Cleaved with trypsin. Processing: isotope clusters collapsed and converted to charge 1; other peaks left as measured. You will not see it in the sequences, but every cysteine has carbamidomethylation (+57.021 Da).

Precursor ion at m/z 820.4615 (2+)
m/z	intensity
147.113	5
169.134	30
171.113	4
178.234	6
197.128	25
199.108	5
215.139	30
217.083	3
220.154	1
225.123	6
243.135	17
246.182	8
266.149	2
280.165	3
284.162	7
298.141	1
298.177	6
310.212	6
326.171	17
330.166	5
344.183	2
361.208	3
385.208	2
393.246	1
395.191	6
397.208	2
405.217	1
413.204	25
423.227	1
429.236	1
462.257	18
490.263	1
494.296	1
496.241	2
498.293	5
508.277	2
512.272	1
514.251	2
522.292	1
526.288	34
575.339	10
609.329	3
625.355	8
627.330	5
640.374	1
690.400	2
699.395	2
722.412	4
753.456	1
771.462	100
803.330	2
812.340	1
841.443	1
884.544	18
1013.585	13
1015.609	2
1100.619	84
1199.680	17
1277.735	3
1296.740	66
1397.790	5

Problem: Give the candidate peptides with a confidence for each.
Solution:
- EITPVSEIPVITDVK | firm, 99%

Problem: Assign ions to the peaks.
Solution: y1+ at 147.113 | internal PV-CO at 169.134 | internal TP-CO at 171.113 | internal PV at 197.128 | internal TP at 199.108 | a2+ at 215.139 | internal SE at 217.083 | b2-H2O+ at 225.123 | b2+ at 243.135 | y2+ at 246.182 | internal PVS-H2O at 266.149 | internal TPV-H2O at 280.165 | internal PVS at 284.162 | internal TPV at 298.177 | internal IPV at 310.212 | b3-H2O+ at 326.171 | internal SEI at 330.166 | b3+ at 344.183 | y3+ at 361.208 | internal TPVS at 385.208 | internal PVSE at 413.204 | b4-H2O+ at 423.227 | internal VSEI at 429.236 | y4+ at 462.257 | y9-H2O++ at 498.293 | b5-H2O+ at 522.292 | internal PVSEI at 526.288 | y5+ at 575.339 | b6-H2O+ at 609.329 | internal PVITDV at 625.355 | b6+ at 627.330 | y13-H2O++ at 690.400 | y13++ at 699.395 | y7-H2O+ at 753.456 | y7+ at 771.462 | y8+ at 884.544 | y9+ at 1013.585 | y10+ at 1100.619 | y11+ at 1199.680 | y12+ at 1296.740 | y13+ at 1397.790

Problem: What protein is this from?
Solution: Flocculation protein FLO11 (LOC113504399, A0A7E5WQ43, Trichoplusia ni), residues 210 to 224.

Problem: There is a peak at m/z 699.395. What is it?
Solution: Ion y13++ is the peak at m/z 699.395: the last 13 residues (TPVSEIPVITDVK), charge 2+.